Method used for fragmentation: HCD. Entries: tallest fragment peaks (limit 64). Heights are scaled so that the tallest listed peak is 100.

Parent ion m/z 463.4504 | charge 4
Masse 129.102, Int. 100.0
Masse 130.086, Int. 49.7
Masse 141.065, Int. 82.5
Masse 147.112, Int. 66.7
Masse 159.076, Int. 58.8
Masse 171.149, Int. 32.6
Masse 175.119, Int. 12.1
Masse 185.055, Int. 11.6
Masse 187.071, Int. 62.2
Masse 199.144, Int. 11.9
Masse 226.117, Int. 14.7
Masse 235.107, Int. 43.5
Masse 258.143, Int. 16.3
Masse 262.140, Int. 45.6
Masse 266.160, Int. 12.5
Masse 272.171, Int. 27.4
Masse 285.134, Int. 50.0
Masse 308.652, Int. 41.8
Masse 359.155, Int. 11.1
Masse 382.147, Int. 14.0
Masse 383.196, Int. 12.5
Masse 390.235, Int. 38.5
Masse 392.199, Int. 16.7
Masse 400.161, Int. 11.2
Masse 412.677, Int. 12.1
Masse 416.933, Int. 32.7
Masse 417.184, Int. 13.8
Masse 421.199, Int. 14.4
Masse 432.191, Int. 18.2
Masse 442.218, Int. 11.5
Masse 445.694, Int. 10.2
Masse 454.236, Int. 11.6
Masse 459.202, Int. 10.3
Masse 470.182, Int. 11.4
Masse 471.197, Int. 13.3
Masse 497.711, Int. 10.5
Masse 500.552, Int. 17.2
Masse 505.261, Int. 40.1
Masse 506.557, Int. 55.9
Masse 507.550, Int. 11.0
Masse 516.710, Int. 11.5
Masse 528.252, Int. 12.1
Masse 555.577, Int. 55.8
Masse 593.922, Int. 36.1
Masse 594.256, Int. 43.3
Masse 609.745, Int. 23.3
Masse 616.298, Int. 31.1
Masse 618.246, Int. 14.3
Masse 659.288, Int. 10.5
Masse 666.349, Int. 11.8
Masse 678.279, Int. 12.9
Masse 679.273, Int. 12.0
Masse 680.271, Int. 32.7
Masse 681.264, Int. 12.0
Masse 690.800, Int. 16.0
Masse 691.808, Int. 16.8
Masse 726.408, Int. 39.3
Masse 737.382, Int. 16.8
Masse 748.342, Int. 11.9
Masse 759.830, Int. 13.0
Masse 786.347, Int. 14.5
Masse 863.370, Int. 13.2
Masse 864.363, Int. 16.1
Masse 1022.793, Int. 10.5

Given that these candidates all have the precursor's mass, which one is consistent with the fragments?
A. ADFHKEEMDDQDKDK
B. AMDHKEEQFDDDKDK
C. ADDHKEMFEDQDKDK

Answer: A

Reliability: secure
Peaks accounted for:
ion	m/z
y1	147.11
y2	262.14
y3	390.24
y4	505.26
y6	748.34
y7	863.37
y7++	432.19
y8++	497.71
y11++	690.80
y12+++	506.56
y13+++	555.58
y13++++	416.93
y14+++	593.92
y14++++	445.69
b2	187.07
b4	471.20
b10++	609.75
y1-H2O	129.10
y1-NH3	130.09
y5-NH3	616.30
y5-NH3++	308.65
y10-NH3++	618.25
a2	159.08
p-NH3++++	459.20
internal KE	258.14
internal HK	266.16
internal FH	285.13
internal DKD	359.16
internal DFH	400.16
internal DFHK	528.25
y13++++ 13C	417.18
y14+++ 13C	594.26